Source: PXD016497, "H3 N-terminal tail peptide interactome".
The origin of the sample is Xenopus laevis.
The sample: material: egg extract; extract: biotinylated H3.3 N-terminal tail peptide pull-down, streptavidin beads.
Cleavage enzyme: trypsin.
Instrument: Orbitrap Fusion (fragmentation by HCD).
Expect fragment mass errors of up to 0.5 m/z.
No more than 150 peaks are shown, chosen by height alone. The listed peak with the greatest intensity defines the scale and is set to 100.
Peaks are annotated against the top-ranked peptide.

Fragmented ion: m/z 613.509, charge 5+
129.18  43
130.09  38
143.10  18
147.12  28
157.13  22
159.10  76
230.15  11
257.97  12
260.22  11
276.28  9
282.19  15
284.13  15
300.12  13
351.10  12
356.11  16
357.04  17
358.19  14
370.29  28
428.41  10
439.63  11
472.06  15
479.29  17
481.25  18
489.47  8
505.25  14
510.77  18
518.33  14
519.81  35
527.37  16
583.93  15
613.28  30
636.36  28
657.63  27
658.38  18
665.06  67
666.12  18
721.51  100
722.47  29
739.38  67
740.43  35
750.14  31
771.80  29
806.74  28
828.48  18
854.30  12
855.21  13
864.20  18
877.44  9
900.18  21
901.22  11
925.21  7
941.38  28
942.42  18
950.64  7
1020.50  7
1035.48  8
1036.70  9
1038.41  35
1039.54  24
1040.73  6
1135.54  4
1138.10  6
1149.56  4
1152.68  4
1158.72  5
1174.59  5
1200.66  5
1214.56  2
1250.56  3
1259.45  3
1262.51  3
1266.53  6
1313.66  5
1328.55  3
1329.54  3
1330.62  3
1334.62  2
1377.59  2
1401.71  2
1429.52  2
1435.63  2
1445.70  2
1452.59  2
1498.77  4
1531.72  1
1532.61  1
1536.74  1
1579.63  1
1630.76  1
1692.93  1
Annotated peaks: 129.18 is y1-H2O, 143.10 is a2, 147.12 is y1, 159.10 is immonium W, 284.13 is b3, 351.10 is y3, 370.29 is y6²⁺, 479.29 is y4, 510.77 is b9²⁺ or y9-H2O²⁺, 519.81 is y9²⁺, 583.93 is b10²⁺, 657.63 is b11²⁺, 721.51 is b12²⁺, 739.38 is y6, 740.43 is y6 isotope, 806.74 is b14²⁺, 854.30 is y7, 941.38 is y8, 942.42 is y8 isotope, 1020.50 is y9-H2O, 1038.41 is y9, 1039.54 is y9 isotope, 1135.54 is y10-NH3, 1149.56 is b10-NH3, 1152.68 is y10, 1266.53 is y11, 1313.66 is b11, 1452.59 is y12
Best match: IGLAEELRHM[+15.9949]FQVAWNNPSDPYKGFK [probable, 95%]
Modified residues: oxidation on M10
Monoisotopic mass: 3062.5073 Da
Backbone bonds with an ion: 14 of 25
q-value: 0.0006
Residues whose order the peaks leave open: I1-L3, A4-M10, V13-A14, P21-Y22, G24-F25